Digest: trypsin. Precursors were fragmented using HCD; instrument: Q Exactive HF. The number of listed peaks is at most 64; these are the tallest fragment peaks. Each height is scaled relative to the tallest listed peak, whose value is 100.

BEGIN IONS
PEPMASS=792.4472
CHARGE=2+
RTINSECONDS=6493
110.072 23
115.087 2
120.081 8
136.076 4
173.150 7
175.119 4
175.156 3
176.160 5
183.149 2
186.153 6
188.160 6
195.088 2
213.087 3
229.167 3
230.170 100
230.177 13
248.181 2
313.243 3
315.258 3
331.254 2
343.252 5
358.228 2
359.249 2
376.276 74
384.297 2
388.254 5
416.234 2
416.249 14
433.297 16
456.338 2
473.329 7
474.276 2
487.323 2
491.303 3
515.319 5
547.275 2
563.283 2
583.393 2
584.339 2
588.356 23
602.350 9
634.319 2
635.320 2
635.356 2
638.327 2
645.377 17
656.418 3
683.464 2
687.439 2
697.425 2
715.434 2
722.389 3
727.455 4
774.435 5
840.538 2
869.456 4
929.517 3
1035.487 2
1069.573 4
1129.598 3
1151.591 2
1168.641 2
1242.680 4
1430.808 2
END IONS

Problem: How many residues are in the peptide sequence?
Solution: Its length is 10 residues.

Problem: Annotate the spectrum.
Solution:
y1	376.28
y2	433.30
y4	635.36
y5	722.39
y6	869.46
y8	1069.57
y9	1168.64
b1	416.25
b2	515.32
b3	602.35
b4	715.43
b8	1151.59
y1-17	359.25
b3-18	584.34
b4-18	697.43
a1	388.25
a2	487.32
a4	687.44
immonium F	120.08
tag ion	230.17

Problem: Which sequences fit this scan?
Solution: (+229.16)-WVSIFSSDGK(+229.16)
How sure: near certain
Probable co-eluting peptide: (+229.16)-LLAEALNQVTQR, charge 2, m/z 792.97; its peaks: y1 175.12, b2 456.34, b4 656.42, b5 727.46, b6 840.54, y8 929.52, y10 1129.60, y11 1242.68